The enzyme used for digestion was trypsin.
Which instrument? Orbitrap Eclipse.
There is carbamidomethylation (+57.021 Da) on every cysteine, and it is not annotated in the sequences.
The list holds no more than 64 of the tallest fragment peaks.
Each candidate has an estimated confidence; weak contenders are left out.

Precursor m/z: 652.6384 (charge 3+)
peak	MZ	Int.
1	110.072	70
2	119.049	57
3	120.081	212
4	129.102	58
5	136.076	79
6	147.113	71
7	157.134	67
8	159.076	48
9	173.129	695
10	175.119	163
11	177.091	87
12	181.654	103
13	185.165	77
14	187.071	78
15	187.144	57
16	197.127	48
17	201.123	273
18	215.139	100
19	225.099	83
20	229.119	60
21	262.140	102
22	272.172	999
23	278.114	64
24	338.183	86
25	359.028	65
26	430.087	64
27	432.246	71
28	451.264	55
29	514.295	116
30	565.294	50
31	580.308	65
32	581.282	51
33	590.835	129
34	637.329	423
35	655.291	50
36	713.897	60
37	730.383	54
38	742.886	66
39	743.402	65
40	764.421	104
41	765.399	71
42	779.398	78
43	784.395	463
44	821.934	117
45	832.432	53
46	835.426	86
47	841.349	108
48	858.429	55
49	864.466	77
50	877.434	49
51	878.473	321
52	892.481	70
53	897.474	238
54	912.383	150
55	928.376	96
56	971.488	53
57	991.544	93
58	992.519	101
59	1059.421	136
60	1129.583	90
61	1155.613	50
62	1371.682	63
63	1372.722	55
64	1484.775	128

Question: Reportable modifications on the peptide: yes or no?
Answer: Yes. What should be reported: oxidation on M10.

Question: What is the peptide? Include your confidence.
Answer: {"SHLMGEGEAM[Oxidation]LFGEYIR": "99%"}

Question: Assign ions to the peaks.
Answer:
110.072  imm H
120.081  imm F
136.076  imm Y
175.119  y1
225.099  b2
338.183  b3
451.264  y3
580.308  y4
637.329  y5
655.291  b6
784.395  y6
841.349  b8
897.474  y7
912.383  b9
1059.421  b10
Probably mixed in: TVLDTALLHQVIAGHDPR [z=3] - b2 201.123, y2 272.172, y5 581.282, y7 765.399, y8 864.466, y9 992.519, y10 1129.583